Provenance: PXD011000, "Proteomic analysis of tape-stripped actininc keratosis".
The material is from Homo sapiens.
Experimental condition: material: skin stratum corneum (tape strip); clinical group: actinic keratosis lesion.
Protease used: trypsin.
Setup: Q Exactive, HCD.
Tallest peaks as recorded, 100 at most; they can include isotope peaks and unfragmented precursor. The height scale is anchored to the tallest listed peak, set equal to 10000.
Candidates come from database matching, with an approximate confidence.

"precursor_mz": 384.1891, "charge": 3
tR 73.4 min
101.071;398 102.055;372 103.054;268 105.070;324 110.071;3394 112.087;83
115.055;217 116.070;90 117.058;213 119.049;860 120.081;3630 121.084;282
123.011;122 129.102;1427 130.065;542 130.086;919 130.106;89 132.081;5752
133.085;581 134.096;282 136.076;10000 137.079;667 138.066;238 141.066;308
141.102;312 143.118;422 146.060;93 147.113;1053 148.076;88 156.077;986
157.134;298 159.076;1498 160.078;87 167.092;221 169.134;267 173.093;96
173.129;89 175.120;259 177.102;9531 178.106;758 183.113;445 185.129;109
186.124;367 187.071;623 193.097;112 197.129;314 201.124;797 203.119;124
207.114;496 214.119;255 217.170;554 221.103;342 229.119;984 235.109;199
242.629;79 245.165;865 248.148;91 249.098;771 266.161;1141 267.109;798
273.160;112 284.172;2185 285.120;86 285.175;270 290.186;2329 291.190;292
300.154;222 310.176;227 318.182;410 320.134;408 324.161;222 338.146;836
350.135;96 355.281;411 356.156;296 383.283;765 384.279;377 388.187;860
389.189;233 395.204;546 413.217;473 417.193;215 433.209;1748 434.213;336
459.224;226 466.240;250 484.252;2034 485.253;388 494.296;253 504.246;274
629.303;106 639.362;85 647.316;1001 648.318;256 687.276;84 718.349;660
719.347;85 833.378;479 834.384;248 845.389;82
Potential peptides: {"[Carbamidomethyl]-FLDAYAEHK": "medium"}
Observed mass: 1149.545 Da
Assigned peaks: 147.113 (y1 +K), 284.172 (y2 +H), 413.217 (y3 +E), 207.114 (y3++), 484.252 (y4 +A), 242.629 (y4++), 647.316 (y5 +Y), 324.161 (y5++), 718.349 (y6 +A), 833.378 (y7 +D), 417.193 (y7++), 318.182 (b2 +[Carbamidomethyl]-FL), 433.209 (b3 +D), 504.246 (b4 +A), 129.102 (y1-H2O), 130.086 (y1-NH3), 266.161 (y2-H2O), 395.204 (y3-H2O), 466.240 (y4-H2O), 629.303 (y5-H2O), 177.102 (a1), 290.186 (a2), 159.076 (int DA-CO), 187.071 (int DA), 201.124 (int LD-CO), 229.119 (int LD), 235.109 (int AY), 249.098 (int EH-H2O), 267.109 (int EH), 300.154 (int LDA), 320.134 (int AEH-H2O), 338.146 (int AEH), 350.135 (int DAY), 102.055 (immonium E), 110.071 (immonium H), 120.081 (immonium F), 136.076 (immonium Y), 121.084 (immonium F isotope), 130.106 (y1-H2O isotope), 137.079 (immonium Y isotope), 160.078 (int DA-CO isotope), 178.106 (a1 isotope), 285.175 (y2 isotope), 291.190 (a2 isotope), 434.213 (b3 isotope), 485.253 (y4 isotope), 648.318 (y5 isotope), 719.347 (y6 isotope), 834.384 (y7 isotope)